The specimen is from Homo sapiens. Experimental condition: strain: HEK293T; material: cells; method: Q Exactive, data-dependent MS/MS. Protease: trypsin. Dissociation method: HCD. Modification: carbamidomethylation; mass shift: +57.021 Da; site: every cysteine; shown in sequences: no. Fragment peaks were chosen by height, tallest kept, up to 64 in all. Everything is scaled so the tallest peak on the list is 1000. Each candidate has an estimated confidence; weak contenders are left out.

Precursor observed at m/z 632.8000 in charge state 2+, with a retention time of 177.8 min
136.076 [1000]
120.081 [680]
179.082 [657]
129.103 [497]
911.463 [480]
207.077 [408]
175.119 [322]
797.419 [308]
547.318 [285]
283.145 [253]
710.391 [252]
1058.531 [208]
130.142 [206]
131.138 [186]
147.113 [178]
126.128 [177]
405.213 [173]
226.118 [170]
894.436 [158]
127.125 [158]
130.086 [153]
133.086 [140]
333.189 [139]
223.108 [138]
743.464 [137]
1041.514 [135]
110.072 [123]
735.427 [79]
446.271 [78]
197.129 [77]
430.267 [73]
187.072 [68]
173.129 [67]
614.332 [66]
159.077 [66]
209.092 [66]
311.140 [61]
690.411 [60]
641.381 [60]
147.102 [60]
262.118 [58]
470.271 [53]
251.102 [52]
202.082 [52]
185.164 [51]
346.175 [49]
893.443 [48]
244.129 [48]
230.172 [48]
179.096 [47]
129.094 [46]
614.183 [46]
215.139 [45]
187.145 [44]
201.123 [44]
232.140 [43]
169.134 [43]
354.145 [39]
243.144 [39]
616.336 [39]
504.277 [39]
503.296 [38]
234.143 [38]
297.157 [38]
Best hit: [+43.0058]-YFNSYTLTGR (confident)
Mods: carbamylation on the N-terminus; Chemical formula: C57H81N15O18; Calculated monoisotopic mass: 1263.5884 Da; Precursor error: -2.3 ppm; Share of listed intensity explained: 60%; Cleavages seen: 9 of 9; From protein: ATP synthase F(0) complex subunit k, mitochondrial (ATP5MK, Q96IX5); Location: 18-27; Protein's organism: Homo sapiens; Order not shown by the fragments: none
Annotation: 136.076 -> imm. Y, 120.081 -> imm. F, 179.082 -> a1, 911.463 -> y8, 207.077 -> b1, 175.119 -> y1, 797.419 -> y7, 547.318 -> y5, 710.391 -> y6, 1058.531 -> y9, 894.436 -> y8-NH3, 333.189 -> y3, 223.108 -> internal SY-CO, 1041.514 -> y9-NH3, 446.271 -> y4, 197.129 -> internal TL-H2O, 159.077 -> internal TG, 262.118 -> internal FN, 251.102 -> internal SY, 202.082 -> internal NS, 893.443 -> y8-H2O, 215.139 -> internal TL, 187.145 -> internal TL-CO, 232.140 -> y2, 354.145 -> b2